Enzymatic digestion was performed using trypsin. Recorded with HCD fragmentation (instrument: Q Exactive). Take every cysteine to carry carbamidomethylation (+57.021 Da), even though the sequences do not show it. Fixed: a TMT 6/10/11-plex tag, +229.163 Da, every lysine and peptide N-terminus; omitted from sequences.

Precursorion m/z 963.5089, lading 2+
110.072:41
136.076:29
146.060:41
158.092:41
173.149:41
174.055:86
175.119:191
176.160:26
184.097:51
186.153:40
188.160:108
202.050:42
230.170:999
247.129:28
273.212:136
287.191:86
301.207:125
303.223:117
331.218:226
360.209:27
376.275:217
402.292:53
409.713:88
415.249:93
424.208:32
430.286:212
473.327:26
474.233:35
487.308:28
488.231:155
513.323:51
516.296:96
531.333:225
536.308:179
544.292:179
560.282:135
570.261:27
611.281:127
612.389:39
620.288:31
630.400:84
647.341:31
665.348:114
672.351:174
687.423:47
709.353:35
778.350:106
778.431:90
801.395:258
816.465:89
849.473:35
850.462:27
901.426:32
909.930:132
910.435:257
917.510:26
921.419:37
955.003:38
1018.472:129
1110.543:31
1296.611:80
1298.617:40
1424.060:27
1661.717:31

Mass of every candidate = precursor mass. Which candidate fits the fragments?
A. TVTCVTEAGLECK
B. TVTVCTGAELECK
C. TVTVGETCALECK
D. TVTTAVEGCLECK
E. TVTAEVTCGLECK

Select C (TVTVGETCALECK). How many b and y ions does each candidate match? 7 for A, 9 for B, 14 for C, 7 for D and 7 for E.

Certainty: firm
Peak identities: y1+ at 376.275; y2+ at 536.308; y3+ at 665.348; y4+ at 778.431; y5+ at 849.473; y7+ at 1110.543; y9+ at 1296.611; b1+ at 331.218; b2+ at 430.286; b3+ at 531.333; b4+ at 630.400; b5+ at 687.423; b6+ at 816.465; b7+ at 917.510; y3-H2O+ at 647.341; b3-H2O+ at 513.323; b4-H2O+ at 612.389; a1+ at 303.223; a2+ at 402.292; whole tag at 230.170